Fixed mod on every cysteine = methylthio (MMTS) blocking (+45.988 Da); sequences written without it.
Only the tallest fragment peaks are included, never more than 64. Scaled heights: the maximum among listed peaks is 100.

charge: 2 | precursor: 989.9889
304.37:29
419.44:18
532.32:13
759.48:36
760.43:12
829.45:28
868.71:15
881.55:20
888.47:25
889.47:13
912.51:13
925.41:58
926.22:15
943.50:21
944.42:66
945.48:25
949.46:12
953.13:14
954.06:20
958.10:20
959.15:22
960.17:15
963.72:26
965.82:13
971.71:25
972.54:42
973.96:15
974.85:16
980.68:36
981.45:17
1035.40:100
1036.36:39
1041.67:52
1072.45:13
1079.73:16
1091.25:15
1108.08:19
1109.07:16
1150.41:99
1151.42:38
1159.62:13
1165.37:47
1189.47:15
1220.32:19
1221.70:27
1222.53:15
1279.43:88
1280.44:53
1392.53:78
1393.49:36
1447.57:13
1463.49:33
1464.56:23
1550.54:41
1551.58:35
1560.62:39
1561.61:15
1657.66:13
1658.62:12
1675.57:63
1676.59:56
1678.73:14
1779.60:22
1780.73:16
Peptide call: AKTQSALEDFENLIDER (confident, 99%)
Mods: none
Formula: C84H135N23O32
Precursor error: -0.6 ppm
Matched intensity: 64%
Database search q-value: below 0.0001
From protein: Uncharacterized protein (BEMITA_LOCUS2894, A0A9P0A067)
Protein positions: 120-136
Protein's organism: Bemisia tabaci
Fragment annotation:
| m/z | ion |
|---|---|
| 532.32 | y4 |
| 759.48 | y6 |
| 760.43 | y6+i |
| 829.45 | b8 |
| 888.47 | y7 |
| 889.47 | y7+i |
| 944.42 | b9 |
| 945.48 | b9+i |
| 980.68 | p-18(2+) |
| 1035.40 | y8 |
| 1036.36 | y8+i |
| 1091.25 | b10 |
| 1150.41 | y9 |
| 1151.42 | y9+i |
| 1220.32 | b11 |
| 1279.43 | y10 |
| 1280.44 | y10+i |
| 1392.53 | y11 |
| 1393.49 | y11+i |
| 1447.57 | b13 |
| 1463.49 | y12 |
| 1464.56 | y12+i |
| 1550.54 | y13 |
| 1551.58 | y13+i |
| 1560.62 | b14 |
| 1561.61 | b14+i |
| 1657.66 | b15-18 |
| 1675.57 | b15 |
| 1676.59 | b15+i |
| 1678.73 | y14 |
| 1779.60 | y15 |
| 1780.73 | y15+i |

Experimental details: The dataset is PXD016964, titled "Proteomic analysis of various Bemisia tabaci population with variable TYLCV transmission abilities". Sampled organism(s): Bemisia tabaci. Sample details: material: whole adult insects; medium: cotton seedlings. Protease used: trypsin. Instrument = LTQ Orbitrap Velos. The fragment scans are low resolution (about ±0.5 m/z).